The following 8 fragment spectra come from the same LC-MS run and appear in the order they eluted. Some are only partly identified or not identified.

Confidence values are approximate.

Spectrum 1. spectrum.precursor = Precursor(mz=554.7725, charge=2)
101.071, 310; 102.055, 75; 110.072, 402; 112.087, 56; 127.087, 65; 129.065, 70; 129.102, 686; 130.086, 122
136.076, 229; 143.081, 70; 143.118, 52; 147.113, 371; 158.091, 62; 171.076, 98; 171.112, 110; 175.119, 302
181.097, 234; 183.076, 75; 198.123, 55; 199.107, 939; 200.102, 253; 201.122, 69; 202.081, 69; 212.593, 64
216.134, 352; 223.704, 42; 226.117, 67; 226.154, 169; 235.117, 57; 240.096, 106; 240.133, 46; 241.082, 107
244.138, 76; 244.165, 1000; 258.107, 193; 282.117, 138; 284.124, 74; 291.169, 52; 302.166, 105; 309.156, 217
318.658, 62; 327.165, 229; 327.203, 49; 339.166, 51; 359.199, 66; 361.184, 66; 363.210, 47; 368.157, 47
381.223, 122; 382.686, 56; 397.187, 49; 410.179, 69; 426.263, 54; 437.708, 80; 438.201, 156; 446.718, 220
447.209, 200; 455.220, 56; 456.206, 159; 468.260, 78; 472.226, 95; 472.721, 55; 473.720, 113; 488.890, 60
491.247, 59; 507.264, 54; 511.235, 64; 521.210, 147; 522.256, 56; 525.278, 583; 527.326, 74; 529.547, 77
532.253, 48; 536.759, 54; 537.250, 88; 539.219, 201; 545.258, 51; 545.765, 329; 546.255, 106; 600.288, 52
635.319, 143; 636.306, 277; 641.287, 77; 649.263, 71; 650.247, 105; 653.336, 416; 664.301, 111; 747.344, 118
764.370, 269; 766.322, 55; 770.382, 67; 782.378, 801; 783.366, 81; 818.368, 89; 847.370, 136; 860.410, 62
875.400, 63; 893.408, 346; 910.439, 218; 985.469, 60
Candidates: {"[+27.9949]-VAQEQGSHPK": "probable, 90%"}
PTMs: formylation on the N-terminus; Error: -0.4 ppm; Explained intensity: 68%; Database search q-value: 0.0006; Precursor neutral mass: 1107.530 Da; Order taken from the database: V1-A2
Marked peaks: 244.165 is y2 | 199.107 is b2 | 782.378 is y7 | 129.102 is y1-H2O | 525.278 is y5 | 653.336 is y6 | 110.072 is imm H | 147.113 is y1 | 893.408 is y8-NH3 | 545.765 is parent-H2O 2+ | 101.071 is imm Q | 636.306 is y6-NH3 | 764.370 is y7-H2O | 200.102 is int(AQ) | 181.097 is b2-H2O | 327.165 is b3 | 446.718 is y8-H2O 2+ | 910.439 is y8 | 309.156 is b3-H2O | 447.209 is y8-NH3 2+ | 258.107 is int(QE) | 226.154 is y2-H2O | 456.206 is b4 | 438.201 is b4-H2O | 635.319 is y6-H2O | 282.117 is int(GSH) | 847.370 is b8-H2O | 381.223 is y3 | 130.086 is y1-NH3 | 171.112 is a2 | 240.096 is int(QE-H2O) | 546.255 is parent-NH3 2+ | 468.260 is y4 | 641.287 is b6 | 102.055 is imm E | 410.179 is int(QGSH) | 318.658 is y6-NH3 2+ | 235.117 is int(HP) | 382.686 is y7-H2O 2+ | 507.264 is y5-H2O

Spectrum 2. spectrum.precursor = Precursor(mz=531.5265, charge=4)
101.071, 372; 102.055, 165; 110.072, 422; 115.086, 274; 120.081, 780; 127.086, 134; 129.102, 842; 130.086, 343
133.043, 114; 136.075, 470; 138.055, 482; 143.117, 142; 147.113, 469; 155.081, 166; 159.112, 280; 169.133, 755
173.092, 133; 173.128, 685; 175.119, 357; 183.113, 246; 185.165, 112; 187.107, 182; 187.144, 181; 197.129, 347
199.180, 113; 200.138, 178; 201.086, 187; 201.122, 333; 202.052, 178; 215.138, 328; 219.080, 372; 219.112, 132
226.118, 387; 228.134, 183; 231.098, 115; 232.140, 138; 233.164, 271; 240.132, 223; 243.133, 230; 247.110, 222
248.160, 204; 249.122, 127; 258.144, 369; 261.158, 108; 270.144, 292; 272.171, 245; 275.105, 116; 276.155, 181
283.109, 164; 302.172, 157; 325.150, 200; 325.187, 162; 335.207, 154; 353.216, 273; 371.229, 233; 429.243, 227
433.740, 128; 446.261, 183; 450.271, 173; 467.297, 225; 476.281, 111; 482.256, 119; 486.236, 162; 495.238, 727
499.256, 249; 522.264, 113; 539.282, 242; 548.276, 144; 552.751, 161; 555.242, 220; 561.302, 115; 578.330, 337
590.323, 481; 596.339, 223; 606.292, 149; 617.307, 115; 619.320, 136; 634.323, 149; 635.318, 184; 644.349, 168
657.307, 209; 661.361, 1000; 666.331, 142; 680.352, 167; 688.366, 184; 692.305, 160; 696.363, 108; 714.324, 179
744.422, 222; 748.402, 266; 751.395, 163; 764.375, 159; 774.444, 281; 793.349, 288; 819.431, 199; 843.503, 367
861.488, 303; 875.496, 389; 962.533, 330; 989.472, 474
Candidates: {"EKLPQPVQVDPVTHC[+47.9847]KEK": "probable, 85%"}
PTMs: trioxidation on C15; Error: +1.9 ppm; Explained intensity: 32%; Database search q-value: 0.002; Precursor neutral mass: 2122.077 Da; Order taken from the database: E1-K2, P4-Q5, P6-V9, P11-V12, C15-K16
Marked peaks: 129.102 is y1-H2O | 495.238 is y8 2+ | 989.472 is y8 | 147.113 is y1 | 110.072 is imm H | 101.071 is imm Q | 258.144 is b2 | 130.086 is y1-NH3 | 578.330 is b5-H2O | 793.349 is y6 | 774.444 is b7-H2O | 353.216 is b3-H2O | 539.282 is int(PVQVD) | 371.229 is b3 | 467.297 is int(KLPQ) | 596.339 is b5 | 240.132 is b2-H2O | 555.242 is y4 | 657.307 is y11-H2O 2+ | 276.155 is y2 | 714.324 is int(PVTHC[+47.9847]K) | 450.271 is b4-H2O | 102.055 is a1 | 325.187 is int(QPV) | 486.236 is y8-H2O 2+ | 552.751 is y9 2+ | 692.305 is y5 | 764.375 is y13 2+

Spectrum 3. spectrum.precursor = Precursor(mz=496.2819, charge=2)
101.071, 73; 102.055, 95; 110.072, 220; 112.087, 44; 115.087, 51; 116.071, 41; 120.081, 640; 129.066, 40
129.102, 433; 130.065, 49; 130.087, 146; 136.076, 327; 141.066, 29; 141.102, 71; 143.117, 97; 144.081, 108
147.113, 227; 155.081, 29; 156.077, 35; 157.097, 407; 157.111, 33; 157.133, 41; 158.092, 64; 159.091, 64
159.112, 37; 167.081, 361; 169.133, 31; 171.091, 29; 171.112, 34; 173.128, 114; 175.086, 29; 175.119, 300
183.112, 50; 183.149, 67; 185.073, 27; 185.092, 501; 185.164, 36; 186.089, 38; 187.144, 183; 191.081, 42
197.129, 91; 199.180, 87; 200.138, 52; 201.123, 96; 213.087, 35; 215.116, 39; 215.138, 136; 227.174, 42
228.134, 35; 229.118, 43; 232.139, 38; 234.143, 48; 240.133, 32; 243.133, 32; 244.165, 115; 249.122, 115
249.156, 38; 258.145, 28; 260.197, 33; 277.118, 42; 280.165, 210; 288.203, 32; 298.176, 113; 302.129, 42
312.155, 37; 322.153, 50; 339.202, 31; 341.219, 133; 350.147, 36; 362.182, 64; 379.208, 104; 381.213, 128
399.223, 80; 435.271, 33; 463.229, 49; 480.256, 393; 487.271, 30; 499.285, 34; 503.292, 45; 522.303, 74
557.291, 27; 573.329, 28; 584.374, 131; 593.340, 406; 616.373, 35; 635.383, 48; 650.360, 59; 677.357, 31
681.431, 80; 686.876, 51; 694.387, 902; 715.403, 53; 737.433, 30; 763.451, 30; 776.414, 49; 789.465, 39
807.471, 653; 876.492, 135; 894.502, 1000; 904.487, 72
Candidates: {"PSLTITFGR": "confident, 99%"}
PTMs: none; Error: -0.6 ppm; Explained intensity: 63%; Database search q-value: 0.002; Precursor neutral mass: 990.549 Da; Peptide ends: one end was not made by the enzyme; Order taken from the database: none
Marked peaks: 894.502 is y8 | 694.387 is y6 | 807.471 is y7 | 120.081 is imm F | 185.092 is b2 | 157.097 is a2 | 593.340 is y5 | 480.256 is y4 | 167.081 is b2-H2O | 175.119 is y1 | 280.165 is b3-H2O | 187.144 is int(LT-CO) | 215.138 is int(LT) | 876.492 is y8-H2O | 381.213 is b4-H2O | 249.122 is int(TF) | 173.128 is int(SL-CO) | 298.176 is b3 | 379.208 is y3 | 201.123 is int(SL) | 197.129 is int(LT-H2O) | 399.223 is b4 | 158.092 is y1-NH3 | 362.182 is y3-NH3 | 183.112 is int(SL-H2O) | 463.229 is y4-NH3 | 112.087 is imm R-NH3 | 215.116 is y2-NH3 | 789.465 is y7-H2O | 232.139 is y2 | 677.357 is y6-NH3 | 487.271 is parent-H2O 2+

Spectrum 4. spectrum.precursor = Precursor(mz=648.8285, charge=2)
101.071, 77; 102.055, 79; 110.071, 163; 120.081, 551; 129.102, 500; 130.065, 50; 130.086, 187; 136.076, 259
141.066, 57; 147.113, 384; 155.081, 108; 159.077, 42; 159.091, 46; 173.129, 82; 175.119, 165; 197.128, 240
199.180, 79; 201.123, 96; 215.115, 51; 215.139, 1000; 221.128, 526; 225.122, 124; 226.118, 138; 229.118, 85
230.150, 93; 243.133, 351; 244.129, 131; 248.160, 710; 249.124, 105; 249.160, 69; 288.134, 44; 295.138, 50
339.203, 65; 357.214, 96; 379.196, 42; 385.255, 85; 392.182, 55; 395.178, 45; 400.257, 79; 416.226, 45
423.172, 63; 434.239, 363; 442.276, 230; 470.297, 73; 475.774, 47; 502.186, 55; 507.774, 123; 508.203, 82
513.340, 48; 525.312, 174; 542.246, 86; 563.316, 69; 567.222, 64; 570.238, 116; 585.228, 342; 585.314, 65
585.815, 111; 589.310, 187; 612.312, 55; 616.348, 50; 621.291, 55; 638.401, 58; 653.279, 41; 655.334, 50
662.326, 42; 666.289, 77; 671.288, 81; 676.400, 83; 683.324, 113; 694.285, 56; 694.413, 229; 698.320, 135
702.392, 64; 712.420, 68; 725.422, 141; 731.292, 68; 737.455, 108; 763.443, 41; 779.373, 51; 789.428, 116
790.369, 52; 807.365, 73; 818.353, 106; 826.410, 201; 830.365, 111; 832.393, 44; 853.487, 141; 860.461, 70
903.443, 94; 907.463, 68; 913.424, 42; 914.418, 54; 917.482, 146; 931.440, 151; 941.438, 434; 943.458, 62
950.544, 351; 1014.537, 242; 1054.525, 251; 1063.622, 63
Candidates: {"ELLDKIC[+47.9847]WTK": "probable, 90%"}
PTMs: trioxidation on C7; Error: -0.5 ppm; Explained intensity: 42%; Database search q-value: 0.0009; Precursor neutral mass: 1295.642 Da; Order taken from the database: E1-L2
Marked peaks: 215.139 is a2 | 248.160 is y2 | 129.102 is y1-H2O | 941.438 is y7 | 147.113 is y1 | 434.239 is y3 | 243.133 is b2 | 585.228 is y4 | 1054.525 is y8 | 694.413 is b6-H2O | 826.410 is y6 | 130.086 is y1-NH3 | 698.320 is y5 | 225.122 is b2-H2O | 357.214 is int(LDK) | 230.150 is y2-H2O | 508.203 is int(DKIC[+47.9847]) | 102.055 is a1 | 470.297 is int(LLDK) | 712.420 is b6 | 567.222 is y4-H2O | 159.091 is imm W | 416.226 is y3-H2O

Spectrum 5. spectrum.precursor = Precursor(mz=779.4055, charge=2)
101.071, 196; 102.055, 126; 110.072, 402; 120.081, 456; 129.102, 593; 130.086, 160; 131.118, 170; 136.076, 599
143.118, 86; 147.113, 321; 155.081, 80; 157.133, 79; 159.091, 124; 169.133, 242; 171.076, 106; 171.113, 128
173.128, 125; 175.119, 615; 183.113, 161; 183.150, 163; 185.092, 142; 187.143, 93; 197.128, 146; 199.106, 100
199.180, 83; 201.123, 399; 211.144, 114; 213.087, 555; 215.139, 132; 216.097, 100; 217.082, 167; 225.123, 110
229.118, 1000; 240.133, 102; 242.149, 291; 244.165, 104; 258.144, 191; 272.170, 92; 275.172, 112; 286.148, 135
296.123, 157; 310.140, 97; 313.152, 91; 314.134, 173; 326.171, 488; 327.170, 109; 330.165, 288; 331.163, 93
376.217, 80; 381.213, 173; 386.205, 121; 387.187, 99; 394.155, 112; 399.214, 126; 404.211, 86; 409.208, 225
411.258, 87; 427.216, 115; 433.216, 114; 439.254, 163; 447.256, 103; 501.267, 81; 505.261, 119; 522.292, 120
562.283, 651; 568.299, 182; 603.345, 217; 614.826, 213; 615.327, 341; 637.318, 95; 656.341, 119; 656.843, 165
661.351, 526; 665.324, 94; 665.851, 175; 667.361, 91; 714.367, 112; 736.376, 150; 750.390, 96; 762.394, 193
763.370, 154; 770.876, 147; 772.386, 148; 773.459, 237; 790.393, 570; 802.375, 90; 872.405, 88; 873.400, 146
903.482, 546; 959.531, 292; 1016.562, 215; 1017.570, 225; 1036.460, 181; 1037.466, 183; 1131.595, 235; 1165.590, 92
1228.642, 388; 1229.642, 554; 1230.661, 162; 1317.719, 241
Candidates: {"LDTPDLLEVGTQ[+0.9840]QK": "likely, 80%", "LDTPDLLEVGTQQ[+0.9840]K": "unlikely, 15%"}
The fragments leave the site open.
Precursor neutral mass: 1556.796 Da
Marked peaks, assuming the first: 229.118 is b2 | 562.283 is y5 | 129.102 is y1-H2O | 790.393 is y7 | 1229.642 is y11 M+1 | 903.482 is y8 | 661.351 is y6 | 326.171 is int(PDL) | 201.123 is a2 | 1228.642 is y11 | 147.113 is y1 | 330.165 is b3 | 1131.595 is y10 | 1017.570 is y9 M+1 | 409.208 is b4-H2O | 1016.562 is y9 | 614.826 is y11 2+ | 101.071 is imm Q | 258.144 is y2-NH3 | 568.299 is int(PDLLE) | 314.134 is int(DTP) | 656.843 is y12-H2O 2+ M+1 | 439.254 is int(PDLL) | 130.086 is y1-NH3 | 296.123 is int(DTP-H2O) | 772.386 is y7-H2O | 102.055 is imm E | 386.205 is y3-H2O | 656.341 is y12-H2O 2+ | 505.261 is y4 | 427.216 is b4 | 275.172 is y2 | 387.187 is y3-NH3 | 637.318 is b6-H2O | 667.361 is int(PDLLEV) | 404.211 is y3

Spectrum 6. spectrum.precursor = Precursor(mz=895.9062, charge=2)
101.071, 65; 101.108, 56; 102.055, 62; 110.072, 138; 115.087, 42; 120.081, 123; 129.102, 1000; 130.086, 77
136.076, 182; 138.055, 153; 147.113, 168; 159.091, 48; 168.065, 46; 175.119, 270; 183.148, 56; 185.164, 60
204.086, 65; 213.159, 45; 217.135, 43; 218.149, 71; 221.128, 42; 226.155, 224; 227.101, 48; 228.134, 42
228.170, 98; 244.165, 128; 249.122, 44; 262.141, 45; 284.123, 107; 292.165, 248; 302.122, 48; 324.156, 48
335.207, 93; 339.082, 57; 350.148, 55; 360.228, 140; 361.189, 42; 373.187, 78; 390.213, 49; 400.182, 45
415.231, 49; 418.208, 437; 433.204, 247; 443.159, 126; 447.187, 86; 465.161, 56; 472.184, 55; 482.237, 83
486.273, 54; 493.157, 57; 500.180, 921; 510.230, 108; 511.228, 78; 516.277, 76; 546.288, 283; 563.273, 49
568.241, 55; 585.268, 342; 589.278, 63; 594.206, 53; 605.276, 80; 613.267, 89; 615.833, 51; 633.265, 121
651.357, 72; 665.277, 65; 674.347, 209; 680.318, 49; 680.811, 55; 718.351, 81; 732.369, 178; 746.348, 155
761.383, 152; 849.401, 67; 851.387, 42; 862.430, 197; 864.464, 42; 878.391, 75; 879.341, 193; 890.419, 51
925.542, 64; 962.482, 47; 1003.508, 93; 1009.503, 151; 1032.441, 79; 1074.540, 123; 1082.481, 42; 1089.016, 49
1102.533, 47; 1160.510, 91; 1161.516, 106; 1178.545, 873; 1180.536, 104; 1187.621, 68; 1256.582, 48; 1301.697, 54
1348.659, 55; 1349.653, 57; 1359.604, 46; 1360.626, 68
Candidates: {"KYC[+47.9847]GLPGEYWLGNDK": "probable, 85%"}
PTMs: trioxidation on C3; Error: -0.2 ppm; Explained intensity: 48%; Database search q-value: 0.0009; Precursor neutral mass: 1789.798 Da; Order taken from the database: K1-Y2, P6-Y9, G12-N13
Marked peaks: 129.102 is y1-H2O | 500.180 is b4 | 1178.545 is y10 | 585.268 is a5 | 546.288 is y5 | 292.165 is b2 | 433.204 is y4 | 136.076 is imm Y | 732.369 is y6 | 147.113 is y1 | 746.348 is int(PGEYWL) | 443.159 is b3 | 633.265 is int(PGEYW) | 284.123 is int(PGE) | 1161.516 is y10-NH3 | 613.267 is b5 | 447.187 is int(PGEY) | 130.086 is y1-NH3 | 102.055 is imm E | 1349.653 is y12 M+1 | 101.108 is a1 | 1348.659 is y12 | 472.184 is a4 | 159.091 is imm W | 400.182 is int(LGND) | 262.141 is y2

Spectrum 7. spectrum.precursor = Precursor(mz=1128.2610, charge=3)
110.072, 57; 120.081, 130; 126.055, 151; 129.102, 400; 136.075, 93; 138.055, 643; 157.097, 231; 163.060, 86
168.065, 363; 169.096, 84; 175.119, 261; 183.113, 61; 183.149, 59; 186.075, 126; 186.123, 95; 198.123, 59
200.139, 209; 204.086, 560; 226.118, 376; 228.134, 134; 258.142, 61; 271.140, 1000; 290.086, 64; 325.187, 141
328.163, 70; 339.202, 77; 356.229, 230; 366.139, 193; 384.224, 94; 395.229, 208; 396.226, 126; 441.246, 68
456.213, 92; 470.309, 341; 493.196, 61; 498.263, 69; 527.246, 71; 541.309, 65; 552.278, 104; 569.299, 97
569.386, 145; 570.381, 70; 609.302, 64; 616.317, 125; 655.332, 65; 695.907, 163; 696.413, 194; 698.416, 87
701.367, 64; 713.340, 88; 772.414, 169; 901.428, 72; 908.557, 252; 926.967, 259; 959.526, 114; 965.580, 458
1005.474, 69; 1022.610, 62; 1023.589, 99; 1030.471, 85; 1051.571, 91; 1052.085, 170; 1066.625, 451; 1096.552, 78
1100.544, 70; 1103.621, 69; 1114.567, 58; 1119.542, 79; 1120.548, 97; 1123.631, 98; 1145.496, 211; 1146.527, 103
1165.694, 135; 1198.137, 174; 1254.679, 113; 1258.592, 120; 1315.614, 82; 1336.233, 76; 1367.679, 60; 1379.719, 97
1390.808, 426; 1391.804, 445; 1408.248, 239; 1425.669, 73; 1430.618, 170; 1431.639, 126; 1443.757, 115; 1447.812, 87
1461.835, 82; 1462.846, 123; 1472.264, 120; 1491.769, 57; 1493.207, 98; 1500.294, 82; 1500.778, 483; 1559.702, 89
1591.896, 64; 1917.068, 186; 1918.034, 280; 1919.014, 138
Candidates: no reliable match
Precursor neutral mass: 3381.761 Da

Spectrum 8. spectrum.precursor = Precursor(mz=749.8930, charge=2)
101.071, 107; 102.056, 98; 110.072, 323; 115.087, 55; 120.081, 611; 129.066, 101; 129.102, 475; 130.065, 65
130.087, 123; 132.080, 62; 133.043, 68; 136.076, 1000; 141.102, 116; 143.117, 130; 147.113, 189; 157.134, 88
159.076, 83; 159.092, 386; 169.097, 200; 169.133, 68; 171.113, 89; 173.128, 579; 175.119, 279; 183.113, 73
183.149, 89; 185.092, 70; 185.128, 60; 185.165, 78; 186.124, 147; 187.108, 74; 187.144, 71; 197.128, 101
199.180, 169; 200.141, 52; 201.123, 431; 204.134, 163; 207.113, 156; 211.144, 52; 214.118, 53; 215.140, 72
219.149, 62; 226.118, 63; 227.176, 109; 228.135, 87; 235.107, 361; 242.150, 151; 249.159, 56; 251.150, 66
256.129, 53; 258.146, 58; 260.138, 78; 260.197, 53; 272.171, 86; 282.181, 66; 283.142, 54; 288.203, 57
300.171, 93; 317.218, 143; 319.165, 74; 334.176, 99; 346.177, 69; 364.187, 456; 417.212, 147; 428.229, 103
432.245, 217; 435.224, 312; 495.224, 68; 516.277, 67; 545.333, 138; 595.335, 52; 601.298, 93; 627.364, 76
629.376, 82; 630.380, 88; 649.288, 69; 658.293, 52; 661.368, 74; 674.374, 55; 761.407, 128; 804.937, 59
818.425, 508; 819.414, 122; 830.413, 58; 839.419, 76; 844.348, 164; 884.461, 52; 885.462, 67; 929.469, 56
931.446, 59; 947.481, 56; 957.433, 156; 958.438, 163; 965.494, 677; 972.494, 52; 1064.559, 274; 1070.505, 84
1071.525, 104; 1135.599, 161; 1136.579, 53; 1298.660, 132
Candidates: {"SIYAVFGSEIDLK[+57.0215]": "possible, 40%", "SIYAVFGSEID[+57.0215]LK": "unlikely, 30%"}
The fragments leave the site open.
Precursor neutral mass: 1497.771 Da
Marked peaks, assuming the first: 136.076 is imm Y | 965.494 is y8 | 120.081 is imm F | 173.128 is a2 | 818.425 is y7 | 364.187 is b3 | 201.123 is b2 | 235.107 is int(YA) | 435.224 is b4 | 1064.559 is y9 | 432.245 is y3 | 204.134 is y1 | 1135.599 is y10 | 207.113 is int(YA-CO) | 186.124 is y1-H2O | 417.212 is b4-H2O | 317.218 is y2 | 545.333 is y4 | 1298.660 is y11 | 143.117 is int(AV-CO) | 761.407 is y6 | 334.176 is int(YAV) | 102.056 is imm E | 171.113 is int(AV) | 187.108 is y1-NH3 | 183.113 is b2-H2O | 346.177 is b3-H2O | 516.277 is b5-H2O | 947.481 is y8-H2O | 674.374 is y5

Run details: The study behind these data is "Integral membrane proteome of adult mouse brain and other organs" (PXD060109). Organism: Mus musculus. The sample: genotype: wild type; material: lung; extract: integral membrane fraction (carbonate-extracted); time: adult. Digestion enzyme: trypsin.